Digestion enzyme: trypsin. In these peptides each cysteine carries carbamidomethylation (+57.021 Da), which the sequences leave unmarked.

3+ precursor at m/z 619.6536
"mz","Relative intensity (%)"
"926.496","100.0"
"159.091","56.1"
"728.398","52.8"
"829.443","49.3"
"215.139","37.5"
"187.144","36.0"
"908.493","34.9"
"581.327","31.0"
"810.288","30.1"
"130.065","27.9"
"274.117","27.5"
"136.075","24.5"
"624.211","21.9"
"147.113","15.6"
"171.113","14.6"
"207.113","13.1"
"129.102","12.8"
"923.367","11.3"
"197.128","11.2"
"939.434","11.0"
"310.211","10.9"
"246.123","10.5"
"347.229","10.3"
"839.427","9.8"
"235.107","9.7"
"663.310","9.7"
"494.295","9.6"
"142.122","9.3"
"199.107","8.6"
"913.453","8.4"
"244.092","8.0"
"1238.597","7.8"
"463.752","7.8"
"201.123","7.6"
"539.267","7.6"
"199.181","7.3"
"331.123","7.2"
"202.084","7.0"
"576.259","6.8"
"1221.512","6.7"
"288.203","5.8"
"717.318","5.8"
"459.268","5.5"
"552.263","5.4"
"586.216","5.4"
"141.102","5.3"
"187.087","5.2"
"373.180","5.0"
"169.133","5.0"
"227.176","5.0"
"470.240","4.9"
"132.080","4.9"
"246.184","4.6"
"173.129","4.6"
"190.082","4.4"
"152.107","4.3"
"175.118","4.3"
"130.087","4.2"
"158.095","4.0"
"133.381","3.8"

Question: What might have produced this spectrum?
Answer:
1) LTISWSNEPTFSFTVK (0.99)

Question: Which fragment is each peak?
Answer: 147.11: y1 | 246.18: y2 | 347.23: y3 | 494.30: y4 | 581.33: y5 | 728.40: y6 | 829.44: y7 | 926.50: y8 | 463.75: y8^2 | 215.14: b2 | 129.10: y1-18 | 130.09: y1-17 | 908.49: y8-18 | 1238.60: y11-18 | 197.13: b2-18 | 310.21: b3-18 | 187.14: a2 | 171.11: PT-28 internal | 173.13: IS-28 internal | 199.11: PT internal | 201.12: IS internal | 202.08: SN internal | 207.11: FS-28 internal | 235.11: FS internal | 244.09: NE internal | 246.12: SW-28 internal | 274.12: SW internal | 331.12: SNE internal | 159.09: imm W

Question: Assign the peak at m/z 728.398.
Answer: That peak, m/z 728.398, is y6: the last 6 residues (FSFTVK), charge 1+.